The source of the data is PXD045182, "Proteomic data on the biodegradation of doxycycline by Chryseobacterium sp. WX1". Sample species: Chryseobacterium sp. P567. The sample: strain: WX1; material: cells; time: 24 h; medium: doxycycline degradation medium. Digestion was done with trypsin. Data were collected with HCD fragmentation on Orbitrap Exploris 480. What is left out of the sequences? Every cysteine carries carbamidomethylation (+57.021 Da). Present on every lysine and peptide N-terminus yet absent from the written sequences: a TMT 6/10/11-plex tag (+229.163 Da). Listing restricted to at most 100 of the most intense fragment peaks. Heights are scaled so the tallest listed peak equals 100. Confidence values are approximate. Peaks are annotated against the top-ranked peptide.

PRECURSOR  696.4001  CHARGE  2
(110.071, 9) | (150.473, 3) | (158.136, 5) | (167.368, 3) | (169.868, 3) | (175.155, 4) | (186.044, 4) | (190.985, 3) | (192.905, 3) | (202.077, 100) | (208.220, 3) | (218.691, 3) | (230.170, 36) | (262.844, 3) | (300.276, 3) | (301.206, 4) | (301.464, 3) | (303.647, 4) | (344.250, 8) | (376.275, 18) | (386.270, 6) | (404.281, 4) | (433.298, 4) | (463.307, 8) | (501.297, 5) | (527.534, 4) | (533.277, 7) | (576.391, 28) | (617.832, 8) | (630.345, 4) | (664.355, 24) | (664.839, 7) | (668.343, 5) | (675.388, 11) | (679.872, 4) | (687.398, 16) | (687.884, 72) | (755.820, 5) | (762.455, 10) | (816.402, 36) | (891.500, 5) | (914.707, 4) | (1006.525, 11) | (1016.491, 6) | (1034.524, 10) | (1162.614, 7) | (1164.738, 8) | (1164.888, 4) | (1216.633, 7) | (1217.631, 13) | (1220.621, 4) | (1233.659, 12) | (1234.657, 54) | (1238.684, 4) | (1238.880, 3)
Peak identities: y1 = 376.275, y2 = 463.307, y3 = 576.391, y5 = 762.455, y6 = 891.500, y7 = 1006.525, b1 = 386.270, b2 = 501.297, b3 = 630.345, b5 = 816.402, prec-H2O(2+) = 687.398, prec-NH3(2+) = 687.884, intact tag = 230.170
Sequence: RDEADLSK
ID confidence: very high
Close rivals: none
PTMs: only the fixed ones; Formula: C53[13C]8H104N14[15N]2O20; Monoisotopic mass: 1390.7822 Da; Intensity explained: 40%; Backbone bonds with an ion: 6 of 7; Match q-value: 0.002; From protein: Aldo/keto reductase (EU348_07735, A0A411DL45); Residues: 223-230; Precursor neutral mass: 1390.786 Da